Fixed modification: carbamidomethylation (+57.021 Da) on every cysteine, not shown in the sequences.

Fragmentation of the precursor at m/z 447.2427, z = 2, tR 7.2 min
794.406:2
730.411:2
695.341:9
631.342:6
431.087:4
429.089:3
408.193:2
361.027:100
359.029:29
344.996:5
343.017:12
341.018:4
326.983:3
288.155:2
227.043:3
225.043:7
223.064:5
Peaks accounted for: y3 +M(+15.99)NK (408.19) | y5 +SK(+72.02) (695.34) | y6 +V (794.41) | y5-64 (631.34) | y6-64 (730.41)
Top candidate: VVSK(+72.02)M(+15.99)NK
Conf.: 35%
Other possibilities: something else (prob. 65%)

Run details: Species of origin: Homo sapiens. HepG2 cell lysates were digested in solution with trypsin. Peptides were enriched with pan anti-Kla or pan anti-Kac antibody beads in NETN buffer, eluted with 0.1% TFA, and analysed label-free on a Q Exactive HF. The sample: strain: HepG2; material: cells; health: hepatoblastoma; genotype: wild type; extract: lysine lactylation peptide enrichment (pan anti-Kla). Cleaved with trypsin. The measurements used Q Exactive HF as the mass spectrometer and HCD for fragmentation.